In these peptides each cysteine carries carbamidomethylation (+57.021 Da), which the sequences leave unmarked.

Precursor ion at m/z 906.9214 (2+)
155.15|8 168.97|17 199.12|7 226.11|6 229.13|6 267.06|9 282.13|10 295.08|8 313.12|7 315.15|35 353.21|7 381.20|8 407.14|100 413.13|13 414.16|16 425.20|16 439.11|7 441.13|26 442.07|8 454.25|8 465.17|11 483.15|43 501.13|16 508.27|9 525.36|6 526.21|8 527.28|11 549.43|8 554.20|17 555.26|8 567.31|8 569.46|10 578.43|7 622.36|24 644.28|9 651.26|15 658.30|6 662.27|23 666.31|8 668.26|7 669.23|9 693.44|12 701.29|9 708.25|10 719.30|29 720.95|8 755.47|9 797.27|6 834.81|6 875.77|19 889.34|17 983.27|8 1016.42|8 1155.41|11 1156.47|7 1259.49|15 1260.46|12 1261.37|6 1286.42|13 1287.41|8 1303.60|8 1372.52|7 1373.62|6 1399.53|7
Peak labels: 155.15 (y1) | 315.15 (y2) | 414.16 (y3) | 527.28 (y4) | 658.30 (y5) | 1016.42 (y9) | 1259.49 (y11) | 1372.52 (y12) | 755.47 (y13 2+) | 441.13 (b4) | 554.20 (b5) | 668.26 (b6) | 797.27 (b7) | 983.27 (b9) | 1155.41 (b11) | 1286.42 (b12) | 1399.53 (b13) | 651.26 (b6-NH3) | 483.15 (b9-H2O 2+) | 413.13 (a4) | 526.21 (a5) | 442.07 (b4 13C) | 555.26 (b5 13C) | 1156.47 (b11 13C) | 1260.46 (y11 13C) | 1287.41 (b12 13C) | 1373.62 (y12 13C)
Suggested sequence: SSEHINEGETAMLVCK(+8.01), probability 99%
Chemical formula: C67[13C]6H121N19[15N]2O28S2
Explained intensity: 41%
Backbone bonds with an ion: 11 of 15
From protein: Basigin (BSG, P35613)
Residues: 228-243

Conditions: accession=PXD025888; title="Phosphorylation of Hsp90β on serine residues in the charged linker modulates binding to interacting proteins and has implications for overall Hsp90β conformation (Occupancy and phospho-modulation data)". The sample was prepared from Homo sapiens. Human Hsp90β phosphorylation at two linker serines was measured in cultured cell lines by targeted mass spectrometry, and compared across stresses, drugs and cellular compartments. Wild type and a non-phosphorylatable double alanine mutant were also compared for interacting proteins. The experiment used Orbitrap Fusion as its mass spectrometer. Fragment tolerance: 0.5 m/z.